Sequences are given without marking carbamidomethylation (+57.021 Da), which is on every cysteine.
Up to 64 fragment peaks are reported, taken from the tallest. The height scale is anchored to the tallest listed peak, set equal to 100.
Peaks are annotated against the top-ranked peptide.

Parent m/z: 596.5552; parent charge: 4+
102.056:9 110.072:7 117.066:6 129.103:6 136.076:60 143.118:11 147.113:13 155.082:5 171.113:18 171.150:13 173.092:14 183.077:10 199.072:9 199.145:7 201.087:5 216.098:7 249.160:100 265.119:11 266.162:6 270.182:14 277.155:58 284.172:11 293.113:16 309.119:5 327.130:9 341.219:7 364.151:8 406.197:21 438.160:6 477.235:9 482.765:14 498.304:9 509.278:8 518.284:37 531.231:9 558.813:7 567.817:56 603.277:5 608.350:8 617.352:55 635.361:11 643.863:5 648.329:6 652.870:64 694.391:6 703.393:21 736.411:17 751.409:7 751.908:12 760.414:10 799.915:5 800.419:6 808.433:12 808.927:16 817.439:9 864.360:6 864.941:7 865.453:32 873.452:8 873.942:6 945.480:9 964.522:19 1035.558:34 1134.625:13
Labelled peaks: 147.113: y1 +K, 284.172: y2 +H, 498.304: y4 +TI, 635.361: y5 +H, 736.411: y6 +T, 865.453: y7 +E, 964.522: y8 +V, 482.765: y8²⁺, 1035.558: y9 +A, 518.284: y9²⁺, 1134.625: y10 +V, 567.817: y10²⁺, 617.352: y11²⁺ +V, 652.870: y12²⁺ +A, 703.393: y13²⁺ +T, 760.414: y14²⁺ +N, 817.439: y15²⁺ +N, 277.155: b2 +IY, 406.197: b3 +E, 477.235: b4 +A, 129.103: y1-H2O, 266.162: y2-H2O, 509.278: y9-H2O²⁺, 558.813: y10-H2O²⁺, 608.350: y11-H2O²⁺, 643.863: y12-H2O²⁺, 694.391: y13-H2O²⁺, 751.409: y14-H2O²⁺, 751.908: y14-NH3²⁺, 808.433: y15-H2O²⁺, 808.927: y15-NH3²⁺, 873.452: y16-NH3²⁺, 945.480: y18-NH3²⁺, 603.277: b6-H2O, 249.160: a2, 143.118: internal AV-CO, 155.082: internal TA-H2O, 171.113: internal AV, 171.150: internal VV-CO, 173.092: internal TA, 183.077: internal EA-H2O, 199.145: internal VV, 201.087: internal EA, 216.098: internal NT, 265.119: internal YE-CO, 270.182: internal AVV, 293.113: internal YE, 341.219: internal AVVA, 364.151: internal YEA, 102.056: immonium E, 110.072: immonium H, 136.076: immonium Y
Match: IYEAGSENNTAVVAVETHTIHK, probability 0.99
Modifications: none | Molecular formula: C103H163N29O36 | Error: +4.3 ppm | Intensity explained: 92% | From protein: Glucocorticoid modulatory element-binding protein 1 (GMEB1, Q9Y692) | Observed mass: 2382.192 Da | Residues the ladder does not order: I1-Y2, G5-E7, T19-I20

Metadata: The sample analysed here came from Homo sapiens. Conditions of this sample: strain: U2OS; material: cells; method: Q Exactive HF; fraction: F3. Protease: trypsin. Fragment ions were generated by HCD.